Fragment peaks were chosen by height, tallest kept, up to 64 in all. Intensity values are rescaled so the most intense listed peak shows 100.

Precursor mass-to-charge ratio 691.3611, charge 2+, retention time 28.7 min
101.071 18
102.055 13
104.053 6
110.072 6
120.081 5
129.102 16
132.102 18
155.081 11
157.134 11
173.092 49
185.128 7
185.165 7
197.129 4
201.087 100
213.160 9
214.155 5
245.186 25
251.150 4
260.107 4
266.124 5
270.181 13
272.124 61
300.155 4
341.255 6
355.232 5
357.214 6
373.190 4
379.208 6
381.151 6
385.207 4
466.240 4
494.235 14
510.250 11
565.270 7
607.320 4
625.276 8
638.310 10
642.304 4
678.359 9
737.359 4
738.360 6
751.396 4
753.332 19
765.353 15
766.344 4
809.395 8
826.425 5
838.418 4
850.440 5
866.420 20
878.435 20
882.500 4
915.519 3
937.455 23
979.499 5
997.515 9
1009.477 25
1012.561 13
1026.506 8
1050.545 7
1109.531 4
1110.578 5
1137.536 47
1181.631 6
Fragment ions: 132.102 [y(1)+ +L]; 245.186 [y(2)+ +I]; 997.515 [y(9)+]; 1181.631 [y(11)+ +AL]; 201.087 [b(2)+ +AE]; 272.124 [b(3)+ +A]; 385.207 [b(4)+ +L]; 765.353 [b(8)+]; 878.435 [b(9)+ +L]; 1009.477 [b(10)+ +M]; 1137.536 [b(11)+ +Q]; 355.232 [y(3)-H2O+]; 979.499 [y(9)-H2O+]; 173.092 [a(2)+]; 357.214 [a(4)+]; 737.359 [a(8)+]; 850.440 [a(9)+]; 157.134 [int. AL-CO]; 185.128 [int. AL]; 251.150 [int. HL]; 260.107 [int. MQ]; 266.124 [int. GAH]; 300.155 [int. ALD]; 373.190 [int. LMQ]; 379.208 [int. GAHL]; 381.151 [int. DGAH]; 510.250 [int. HLMQ]; 101.071 [immonium Q]; 102.055 [immonium E]; 104.053 [immonium M]; 110.072 [immonium H]
Suggested sequence: AEALDGAHLMQIL
Match confidence: near certain, 99%
Modified residues: none | Chemical formula: C60H100N16O19S | Error: +0.4 ppm | Matched intensity: 65% | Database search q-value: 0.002 | Species: Homo sapiens | Cleavage: one end was not made by the enzyme | Order taken from the database: A1-E2, D5-H8

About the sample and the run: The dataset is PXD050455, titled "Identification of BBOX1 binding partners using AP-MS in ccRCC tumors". Sampled organism(s): Homo sapiens. Proteins were proteolysed with trypsin. Precursors were fragmented using HCD; instrument: Q Exactive HF.